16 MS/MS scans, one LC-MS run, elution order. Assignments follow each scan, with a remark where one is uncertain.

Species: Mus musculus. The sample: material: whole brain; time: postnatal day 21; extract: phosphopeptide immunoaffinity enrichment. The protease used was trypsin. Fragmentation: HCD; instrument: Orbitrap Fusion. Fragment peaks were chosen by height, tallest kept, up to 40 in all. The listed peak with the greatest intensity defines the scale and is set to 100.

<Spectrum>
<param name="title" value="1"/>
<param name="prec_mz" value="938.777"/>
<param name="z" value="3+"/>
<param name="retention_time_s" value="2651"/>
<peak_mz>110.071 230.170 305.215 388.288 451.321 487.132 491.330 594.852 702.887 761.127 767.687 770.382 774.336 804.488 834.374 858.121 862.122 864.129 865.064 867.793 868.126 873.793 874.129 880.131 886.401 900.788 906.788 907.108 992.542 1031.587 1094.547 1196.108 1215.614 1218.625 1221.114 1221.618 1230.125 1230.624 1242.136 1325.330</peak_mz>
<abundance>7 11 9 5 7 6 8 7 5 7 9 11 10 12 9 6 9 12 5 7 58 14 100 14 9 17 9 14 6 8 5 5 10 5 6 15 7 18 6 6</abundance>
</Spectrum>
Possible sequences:
  (ac)-S(ph)VNS(ph)EK(tmtpro)SSSSERPEPQQK(tmtpro), 0.05
  (ac)-S(ph)VNSEK(tmtpro)S(ph)SSSERPEPQQK(tmtpro), 0.05
  (ac)-SVNS(ph)EK(tmtpro)S(ph)SSSERPEPQQK(tmtpro), 0.05
  (ac)-S(ph)VNSEK(tmtpro)SS(ph)SSERPEPQQK(tmtpro), 0.05
Peaks accounted for, taking the likeliest candidate:
804.488,y(4)+
305.215,whole tag
451.321,y(1)+

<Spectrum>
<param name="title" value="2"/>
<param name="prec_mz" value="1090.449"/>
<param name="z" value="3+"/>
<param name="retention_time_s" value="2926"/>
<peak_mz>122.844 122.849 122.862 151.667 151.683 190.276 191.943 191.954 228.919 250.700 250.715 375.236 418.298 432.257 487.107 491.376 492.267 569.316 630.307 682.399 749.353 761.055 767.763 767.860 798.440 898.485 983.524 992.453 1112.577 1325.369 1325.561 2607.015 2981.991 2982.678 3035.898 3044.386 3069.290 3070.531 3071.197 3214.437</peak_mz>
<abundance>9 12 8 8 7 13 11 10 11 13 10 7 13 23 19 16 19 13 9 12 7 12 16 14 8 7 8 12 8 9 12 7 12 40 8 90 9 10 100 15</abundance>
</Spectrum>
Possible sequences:
  (tmtpro)-LHNENAEM(ox)DS(ph)DSSSS(ph)GTETDLHGSLR, 0.10
  (tmtpro)-LHNENAEM(ox)DS(ph)DSSS(ph)SGTETDLHGSLR, 0.10
  (tmtpro)-LHNENAEM(ox)DS(ph)DS(ph)SSSGTETDLHGSLR, 0.10
  (tmtpro)-LHNENAEM(ox)DS(ph)DSS(ph)SSGTETDLHGSLR, 0.05
Peaks accounted for, taking the likeliest candidate:
432.257,y(4)+
492.267,b(6)++
418.298,b(1)+
569.316,y(5)+
682.399,y(6)+
630.307,b(8)++
983.524,b(6)+
798.440,b(4)+
1112.577,b(7)+
898.485,y(8)+
375.236,y(3)+

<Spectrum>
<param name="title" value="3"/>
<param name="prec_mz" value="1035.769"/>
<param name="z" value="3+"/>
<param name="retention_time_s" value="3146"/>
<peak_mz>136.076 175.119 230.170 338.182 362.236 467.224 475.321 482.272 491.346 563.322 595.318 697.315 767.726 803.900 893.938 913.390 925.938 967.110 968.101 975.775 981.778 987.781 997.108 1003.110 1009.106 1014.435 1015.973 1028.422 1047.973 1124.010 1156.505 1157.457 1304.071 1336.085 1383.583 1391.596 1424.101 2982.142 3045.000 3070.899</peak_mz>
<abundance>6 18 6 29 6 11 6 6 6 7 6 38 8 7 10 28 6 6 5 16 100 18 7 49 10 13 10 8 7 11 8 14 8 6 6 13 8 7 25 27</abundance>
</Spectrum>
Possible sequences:
  (tmtpro)-GLM(ox)AGGRPEGQYS(ph)EDEDTDTEEYR, 0.99
Calculated monoisotopic mass: 3104.2879 Da
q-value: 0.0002
From protein: Chaperone Ric-8A (Ric8a, Q3TIR3)
Peaks accounted for:
1003.110,prec-H3PO4+++
697.315,y(5)+
338.182,y(2)+
913.390,y(7)+
175.119,y(1)+
1157.457,y(9)+
1014.435,prec-CH4SO+++
467.224,y(3)+
1028.422,y(8)+
803.900,b(13)-H3PO4++
1047.973,b(17)-H3PO4++
595.318,b(9)++
475.321,b(2)+
362.236,b(1)+
925.938,b(15)-H3PO4++
482.272,b(7)++
136.076,immonium Y

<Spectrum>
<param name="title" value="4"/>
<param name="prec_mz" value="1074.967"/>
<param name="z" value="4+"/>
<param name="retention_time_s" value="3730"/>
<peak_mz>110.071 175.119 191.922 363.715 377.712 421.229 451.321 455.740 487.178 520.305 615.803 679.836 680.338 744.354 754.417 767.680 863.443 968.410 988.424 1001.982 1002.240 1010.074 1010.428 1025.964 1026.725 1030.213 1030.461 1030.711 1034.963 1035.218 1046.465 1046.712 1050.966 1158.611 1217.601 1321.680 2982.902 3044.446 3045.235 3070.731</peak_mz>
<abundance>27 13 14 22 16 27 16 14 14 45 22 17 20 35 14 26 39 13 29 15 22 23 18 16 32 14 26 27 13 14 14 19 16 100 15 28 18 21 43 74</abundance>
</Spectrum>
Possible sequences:
  (tmtpro)-SQPHSSTSNQETSDS(ph)EM(ox)EM(ox)EAEHYPNGVLESVSTR, 0.35
  (tmtpro)-SQPHSSTSNQETS(ph)DSEM(ox)EM(ox)EAEHYPNGVLESVSTR, 0.30
  (tmtpro)-SQPHSSTSNQETSDSEM(ox)EM(ox)EAEHY(ph)PNGVLESVSTR, 0.15
  (tmtpro)-SQPHSSTSNQET(ph)SDSEM(ox)EM(ox)EAEHYPNGVLESVSTR, 0.10
From protein: Ran-binding protein 10 (Ranbp10, Q6VN19)
Peaks accounted for, taking the likeliest candidate:
1158.611,y(11)+
520.305,b(2)+
744.354,b(11)++
1321.680,y(12)+
421.229,b(5)++
110.071,immonium H
615.803,b(9)++
680.338,b(10)++ M+1
679.836,b(10)++
377.712,b(4)++
455.740,b(6)-H2O++
754.417,b(4)+
175.119,y(1)+

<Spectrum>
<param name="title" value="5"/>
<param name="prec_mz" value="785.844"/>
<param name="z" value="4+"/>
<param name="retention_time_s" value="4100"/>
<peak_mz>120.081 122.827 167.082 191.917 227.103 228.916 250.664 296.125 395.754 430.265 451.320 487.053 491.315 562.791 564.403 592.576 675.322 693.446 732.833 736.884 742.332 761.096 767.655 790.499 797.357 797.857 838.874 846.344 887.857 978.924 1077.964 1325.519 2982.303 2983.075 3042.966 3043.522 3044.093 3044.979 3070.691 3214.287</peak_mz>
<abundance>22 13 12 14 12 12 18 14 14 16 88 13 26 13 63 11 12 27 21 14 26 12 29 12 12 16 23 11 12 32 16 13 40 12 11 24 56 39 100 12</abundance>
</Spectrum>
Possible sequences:
  (tmtpro)-RHS(ph)WHDEDDETFDES(ph)PELK(tmtpro), 0.98
Calculated monoisotopic mass: 3139.3459 Da
From protein: Protein piccolo (Pclo, Q9QYX7)
Peaks accounted for:
451.320,y(1)+
564.403,y(2)+
978.924,b(13)-H3PO4++
693.446,y(3)+
838.874,y(11)-NH3++
120.081,immonium F
732.833,b(9)-H3PO4++
430.265,y(5)-H3PO4++
797.857,b(10)-H3PO4++ M+1
395.754,y(4)++
887.857,b(11)-H2O++
797.357,b(10)-H3PO4++
790.499,y(4)+
675.322,b(8)-H3PO4++
846.344,b(10)++

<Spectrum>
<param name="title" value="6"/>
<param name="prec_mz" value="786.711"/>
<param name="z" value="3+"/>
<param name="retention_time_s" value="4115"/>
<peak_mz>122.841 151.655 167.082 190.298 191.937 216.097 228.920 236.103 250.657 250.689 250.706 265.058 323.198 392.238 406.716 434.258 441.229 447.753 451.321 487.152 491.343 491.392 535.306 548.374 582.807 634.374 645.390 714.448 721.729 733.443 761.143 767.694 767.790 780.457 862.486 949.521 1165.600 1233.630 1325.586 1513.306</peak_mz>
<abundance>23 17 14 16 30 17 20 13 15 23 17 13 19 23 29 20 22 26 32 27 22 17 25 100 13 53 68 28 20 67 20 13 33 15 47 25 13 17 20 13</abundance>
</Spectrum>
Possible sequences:
  (tmtpro)-ETVVESQSSQS(ph)PS(ph)PK(tmtpro), 0.95
Calculated monoisotopic mass: 2357.1050 Da
From protein: MKIAA3013 protein (Scaf11, Q6ZPE9)
Peaks accounted for:
548.374,y(2)+
733.443,b(4)+
634.374,b(3)+
862.486,b(5)+
451.321,y(1)+
406.716,y(4)++
714.448,y(4)-H3PO4+
949.521,b(6)+
535.306,b(2)+
441.229,y(5)-H3PO4++
434.258,b(1)+
1233.630,b(9)-H2O+
216.097,SQ internal
265.058,S(ph)P internal

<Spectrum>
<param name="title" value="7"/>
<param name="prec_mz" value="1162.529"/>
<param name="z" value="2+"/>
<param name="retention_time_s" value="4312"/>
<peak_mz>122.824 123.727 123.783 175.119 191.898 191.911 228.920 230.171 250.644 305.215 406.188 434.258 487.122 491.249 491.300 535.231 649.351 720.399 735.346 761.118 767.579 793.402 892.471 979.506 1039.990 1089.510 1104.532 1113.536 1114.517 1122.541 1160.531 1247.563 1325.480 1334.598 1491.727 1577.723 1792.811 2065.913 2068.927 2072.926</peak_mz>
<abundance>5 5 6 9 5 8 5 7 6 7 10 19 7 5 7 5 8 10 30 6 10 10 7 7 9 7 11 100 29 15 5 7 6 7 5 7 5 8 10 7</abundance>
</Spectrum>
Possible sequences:
  (tmtpro)-ESQGSVSSAGS(ph)LDLSEAC(cam)R, 0.95
Calculated monoisotopic mass: 2323.0324 Da
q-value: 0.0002
From protein: Regulator of G-protein signaling 12 (Rgs12, Q8CGE9)
Peaks accounted for:
1113.536,prec-H3PO4++
735.346,y(6)+
434.258,b(1)+
406.188,y(3)+
793.402,b(5)+
175.119,y(1)+
649.351,b(3)+
1334.598,y(13)-H3PO4+
305.215,whole tag
892.471,b(6)+
979.506,b(7)+
1089.510,y(10)-H3PO4+
1247.563,y(12)-H3PO4+
1577.723,y(16)-H3PO4+
1491.727,b(13)-H3PO4+
1160.531,y(11)-H3PO4+
535.231,y(4)+
1792.811,y(18)-H3PO4+

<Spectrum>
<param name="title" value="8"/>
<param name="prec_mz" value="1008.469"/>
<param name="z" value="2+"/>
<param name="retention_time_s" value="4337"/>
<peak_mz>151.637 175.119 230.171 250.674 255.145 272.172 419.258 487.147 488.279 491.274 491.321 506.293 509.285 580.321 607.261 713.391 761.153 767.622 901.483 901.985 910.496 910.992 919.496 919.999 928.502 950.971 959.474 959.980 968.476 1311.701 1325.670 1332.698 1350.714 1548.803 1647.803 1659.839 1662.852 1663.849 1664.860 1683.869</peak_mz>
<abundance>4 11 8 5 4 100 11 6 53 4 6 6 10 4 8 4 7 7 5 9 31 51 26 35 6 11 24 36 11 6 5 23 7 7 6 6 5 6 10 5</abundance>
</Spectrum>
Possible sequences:
  (tmtpro)-NS(ph)PGAVGGLSNAPGT(ph)PR, 0.90
Calculated monoisotopic mass: 2014.9199 Da
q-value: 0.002
From protein: Single stranded DNA binding protein 4 (Ssbp4, Q3U4B1)
Peaks accounted for:
272.172,y(2)+
488.279,b(2)-H3PO4+
959.980,prec-H3PO4++ M+1
959.474,prec-H3PO4++
1332.698,y(15)-H3PO4+
419.258,b(1)+
175.119,y(1)+
509.285,y(5)-H3PO4+
607.261,y(5)+
1311.701,b(12)-H3PO4+
255.145,y(2)-NH3+
713.391,b(5)-H3PO4+
580.321,y(6)-H3PO4+

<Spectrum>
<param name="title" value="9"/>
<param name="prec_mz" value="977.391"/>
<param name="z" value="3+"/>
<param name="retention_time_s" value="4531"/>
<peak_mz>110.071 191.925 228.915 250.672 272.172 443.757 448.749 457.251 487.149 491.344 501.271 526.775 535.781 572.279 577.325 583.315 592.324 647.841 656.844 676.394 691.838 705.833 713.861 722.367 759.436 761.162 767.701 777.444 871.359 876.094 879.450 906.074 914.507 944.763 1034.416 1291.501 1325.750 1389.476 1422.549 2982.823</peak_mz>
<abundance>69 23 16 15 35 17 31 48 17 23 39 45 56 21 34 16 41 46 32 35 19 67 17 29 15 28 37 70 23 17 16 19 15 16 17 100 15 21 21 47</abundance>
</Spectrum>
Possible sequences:
  (tmtpro)-GSQVTHSS(ph)LEMPC(cam)YDS(ph)DDANPR, 0.95
Calculated monoisotopic mass: 2929.1622 Da
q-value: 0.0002
From protein: Neuron navigator 1 (Nav1, Q8CH77)
Peaks accounted for:
1291.501,y(11)-H3PO4+
777.444,b(5)+
110.071,immonium H
705.833,b(10)++
535.781,b(8)-H3PO4++
457.251,y(4)+
592.324,b(9)-H3PO4++
501.271,b(7)++
272.172,y(2)+
676.394,b(4)+
577.325,b(3)+
656.844,b(10)-H3PO4++
448.749,b(6)-H2O++
722.367,b(11)-H3PO4++
871.359,y(8)-H3PO4+
1422.549,y(12)-H3PO4+
572.279,y(5)+
1389.476,y(11)+
1034.416,y(9)-H3PO4+
759.436,b(5)-H2O+
914.507,b(6)+

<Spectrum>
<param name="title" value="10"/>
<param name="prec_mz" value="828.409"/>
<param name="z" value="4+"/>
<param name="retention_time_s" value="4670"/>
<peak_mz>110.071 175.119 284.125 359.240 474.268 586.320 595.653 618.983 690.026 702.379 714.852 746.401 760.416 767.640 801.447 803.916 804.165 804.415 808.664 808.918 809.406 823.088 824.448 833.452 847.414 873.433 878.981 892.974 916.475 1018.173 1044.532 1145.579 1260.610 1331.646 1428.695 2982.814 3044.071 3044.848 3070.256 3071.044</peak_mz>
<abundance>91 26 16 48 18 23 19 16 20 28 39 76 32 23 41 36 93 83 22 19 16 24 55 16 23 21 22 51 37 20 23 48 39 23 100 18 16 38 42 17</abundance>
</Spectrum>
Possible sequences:
  (tmtpro)-EGS(ph)VSPK(tmtpro)EDGAHPADTQDVVEDALR, 0.55
  (tmtpro)-EGSVS(ph)PK(tmtpro)EDGAHPADTQDVVEDALR, 0.40
From protein: Thioredoxin-related transmembrane protein 4 (Tmx4, Q8C0L0)
Peaks accounted for, taking the likeliest candidate:
1428.695,y(13)+
804.165,prec-H3PO4++++ M+1
110.071,immonium H
804.415,prec-H3PO4++++ M+2
746.401,b(5)-H3PO4+
824.448,b(11)-H3PO4++
892.974,b(12)-H3PO4++
1145.579,y(10)+
359.240,y(3)+
801.447,y(7)+
714.852,y(13)++
1260.610,y(11)+
916.475,y(8)+
803.916,prec-H3PO4++++
760.416,b(9)-H3PO4++
702.379,y(6)+
175.119,y(1)+
823.088,y(20)+++
1044.532,y(9)+
1331.646,y(12)+
847.414,y(16)++
873.433,b(11)++
474.268,y(4)+
284.125,PAD internal
809.406,b(9)++

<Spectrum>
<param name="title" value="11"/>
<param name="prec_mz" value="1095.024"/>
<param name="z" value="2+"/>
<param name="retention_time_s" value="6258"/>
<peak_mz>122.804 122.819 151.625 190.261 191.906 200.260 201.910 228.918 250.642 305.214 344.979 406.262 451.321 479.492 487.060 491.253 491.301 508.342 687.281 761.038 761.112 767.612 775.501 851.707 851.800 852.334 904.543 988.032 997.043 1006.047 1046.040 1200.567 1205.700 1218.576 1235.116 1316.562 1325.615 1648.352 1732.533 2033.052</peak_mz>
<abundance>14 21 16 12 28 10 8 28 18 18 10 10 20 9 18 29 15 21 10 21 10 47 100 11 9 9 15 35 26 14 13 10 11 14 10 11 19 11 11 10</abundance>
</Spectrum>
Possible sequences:
  (tmtpro)-TT(ph)DS(ph)DTSIEPGLGK(tmtpro), 0.70
  (tmtpro)-TTDS(ph)DTS(ph)IEPGLGK(tmtpro), 0.05
Peaks accounted for, taking the likeliest candidate:
775.501,y(5)+
508.342,y(2)+
451.321,y(1)+
305.214,whole tag
904.543,y(6)+
1205.700,y(9)+
1316.562,b(9)-H3PO4+
406.262,b(1)+

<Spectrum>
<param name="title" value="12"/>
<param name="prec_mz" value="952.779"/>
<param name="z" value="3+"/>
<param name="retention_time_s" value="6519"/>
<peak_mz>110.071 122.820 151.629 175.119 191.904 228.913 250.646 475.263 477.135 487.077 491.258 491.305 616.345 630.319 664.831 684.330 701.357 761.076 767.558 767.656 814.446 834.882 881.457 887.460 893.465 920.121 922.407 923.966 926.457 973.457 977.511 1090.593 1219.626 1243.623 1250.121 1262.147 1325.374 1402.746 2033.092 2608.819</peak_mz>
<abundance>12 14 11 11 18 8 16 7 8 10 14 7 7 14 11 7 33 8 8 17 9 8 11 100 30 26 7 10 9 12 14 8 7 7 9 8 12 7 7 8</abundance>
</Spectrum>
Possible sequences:
  (tmtpro)-QNS(ph)ATERADS(ph)IEIYIPEAQTR, 0.75
  (tmtpro)-QNSAT(ph)ERADS(ph)IEIYIPEAQTR, 0.10
From protein: Disks large-associated protein 2 (Dlgap2, Q8BJ42)
Peaks accounted for, taking the likeliest candidate:
701.357,y(6)+
920.121,prec-H3PO4+++
630.319,b(9)-H3PO4++
977.511,y(8)+
175.119,y(1)+
814.446,y(7)+
1090.593,y(9)+
834.882,b(12)-H3PO4++
475.263,y(4)+
616.345,b(3)-H3PO4+
1219.626,y(10)+
684.330,y(6)-NH3+

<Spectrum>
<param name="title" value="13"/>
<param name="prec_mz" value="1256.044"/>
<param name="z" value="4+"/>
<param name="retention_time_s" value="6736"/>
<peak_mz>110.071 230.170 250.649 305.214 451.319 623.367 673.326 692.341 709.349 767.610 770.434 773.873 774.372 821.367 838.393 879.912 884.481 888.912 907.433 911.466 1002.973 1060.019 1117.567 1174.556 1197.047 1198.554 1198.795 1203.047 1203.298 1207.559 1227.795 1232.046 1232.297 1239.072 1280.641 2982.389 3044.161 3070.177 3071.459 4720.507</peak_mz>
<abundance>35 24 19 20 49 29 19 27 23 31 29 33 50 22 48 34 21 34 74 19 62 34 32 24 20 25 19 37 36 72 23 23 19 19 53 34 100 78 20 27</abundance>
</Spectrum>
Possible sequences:
  (tmtpro)-EEESQPLYHEETIDLGGDEFASEENEPTS(ph)EGS(ph)HNFGDK(tmtpro), 0.45
  (tmtpro)-EEESQPLYHEETIDLGGDEFASEENEPT(ph)SEGS(ph)HNFGDK(tmtpro), 0.20
  (tmtpro)-EEESQPLYHEETIDLGGDEFASEENEPT(ph)S(ph)EGSHNFGDK(tmtpro), 0.20
From protein: Trafficking protein particle complex subunit 12 (Trappc12, Q8K2L8)
Peaks accounted for, taking the likeliest candidate:
907.433,b(5)+
1002.973,b(14)++
1280.641,b(8)+
774.372,b(10)++ M+1
451.319,y(1)+
838.393,b(11)++
110.071,immonium H
879.912,b(12)-H2O++
888.912,b(12)++
773.873,b(10)++
1117.567,b(7)+
770.434,y(4)+
623.367,y(3)+
692.341,b(3)+
709.349,b(9)++
821.367,y(12)-H3PO4++
884.481,y(5)+
305.214,whole tag

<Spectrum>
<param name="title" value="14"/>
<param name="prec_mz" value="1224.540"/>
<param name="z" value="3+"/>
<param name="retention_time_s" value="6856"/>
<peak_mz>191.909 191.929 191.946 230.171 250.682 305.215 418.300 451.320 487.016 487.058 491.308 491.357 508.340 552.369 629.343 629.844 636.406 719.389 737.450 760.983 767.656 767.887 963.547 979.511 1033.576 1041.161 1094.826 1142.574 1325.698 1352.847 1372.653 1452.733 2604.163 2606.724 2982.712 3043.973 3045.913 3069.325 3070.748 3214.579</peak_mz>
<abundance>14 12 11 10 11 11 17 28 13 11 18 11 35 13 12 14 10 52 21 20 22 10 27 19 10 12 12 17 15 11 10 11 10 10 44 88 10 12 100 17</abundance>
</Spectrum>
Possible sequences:
  (tmtpro)-LGEDPYYTENGGGQGYSS(ph)GPGAS(ph)PETQGK(tmtpro), 0.35
  (tmtpro)-LGEDPYYTENGGGQGYS(ph)SGPGAS(ph)PETQGK(tmtpro), 0.35
  (tmtpro)-LGEDPYYTENGGGQGY(ph)SSGPGAS(ph)PETQGK(tmtpro), 0.15
From protein: Hematopoietic progenitor cell antigen CD34 (Cd34, Q64314)
Peaks accounted for, taking the likeliest candidate:
719.389,b(4)+
508.340,y(2)+
451.320,y(1)+
963.547,y(6)+
737.450,y(4)+
979.511,b(6)+
418.300,b(1)+
1142.574,b(7)+
629.844,y(10)-H3PO4++ M+1
629.343,y(10)-H3PO4++
305.215,whole tag
636.406,y(3)+
1372.653,b(9)+

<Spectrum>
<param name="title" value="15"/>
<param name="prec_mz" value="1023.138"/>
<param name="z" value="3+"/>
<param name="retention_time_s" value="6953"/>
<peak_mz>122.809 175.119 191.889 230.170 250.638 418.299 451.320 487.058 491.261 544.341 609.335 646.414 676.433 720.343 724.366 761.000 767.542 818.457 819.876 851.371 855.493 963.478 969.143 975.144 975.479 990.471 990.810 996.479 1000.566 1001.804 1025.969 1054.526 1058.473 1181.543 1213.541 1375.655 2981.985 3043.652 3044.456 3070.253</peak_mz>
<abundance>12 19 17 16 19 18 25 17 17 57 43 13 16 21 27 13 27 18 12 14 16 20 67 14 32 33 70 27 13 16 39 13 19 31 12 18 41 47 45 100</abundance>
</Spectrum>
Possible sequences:
  (tmtpro)-LGS(ph)PVDGLQDM(ox)DRDDLTDDSVFTR, 0.90
Calculated monoisotopic mass: 3066.3814 Da
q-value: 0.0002
From protein: Zinc finger protein 318 (Znf318, Q99PP2)
Peaks accounted for:
990.810,prec-H3PO4+++ M+1
544.341,b(3)-H3PO4+
609.335,y(5)+
990.471,prec-H3PO4+++
1181.543,y(21)-CH4SO++
724.366,y(6)+
720.343,y(12)++
175.119,y(1)+
418.299,b(1)+
1001.804,prec-CH4SO+++
855.493,b(6)-H3PO4+
851.371,y(14)++
1213.541,y(21)++

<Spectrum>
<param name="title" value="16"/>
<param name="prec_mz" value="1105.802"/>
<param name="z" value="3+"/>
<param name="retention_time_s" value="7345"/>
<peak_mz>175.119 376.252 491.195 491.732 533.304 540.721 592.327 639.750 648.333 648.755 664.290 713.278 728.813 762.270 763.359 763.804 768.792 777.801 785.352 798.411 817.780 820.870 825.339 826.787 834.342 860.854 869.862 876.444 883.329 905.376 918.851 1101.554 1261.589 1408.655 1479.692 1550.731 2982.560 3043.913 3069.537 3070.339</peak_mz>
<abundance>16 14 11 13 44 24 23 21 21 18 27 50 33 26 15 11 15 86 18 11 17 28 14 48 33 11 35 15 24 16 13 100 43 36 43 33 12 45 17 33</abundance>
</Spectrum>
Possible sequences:
  (tmtpro)-ATDS(ph)HS(ph)DSEEELAAFC(cam)PQLDDSTVAR, 0.90
Calculated monoisotopic mass: 3314.3648 Da
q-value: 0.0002
From protein: Reticulophagy regulator 3 (Retreg3, Q9CQV4)
Peaks accounted for:
1101.554,y(10)+
777.801,b(11)-H3PO4++
713.278,b(10)-H3PO4++
826.787,b(11)++
533.304,y(5)+
1261.589,y(11)+
1479.692,y(13)+
1408.655,y(12)+
869.862,b(13)-H3PO4++
1550.731,y(14)+
834.342,b(12)-H3PO4++
762.270,b(10)++
883.329,b(12)++
540.721,b(7)-H3PO4++
592.327,b(3)+
648.333,y(6)+
648.755,b(9)-H3PO4++
817.780,b(11)-H2O++
175.119,y(1)+
905.376,b(14)-H3PO4++
876.444,y(8)+
763.359,y(7)+
376.252,b(1)+
918.851,b(13)++
798.411,b(5)-H3PO4+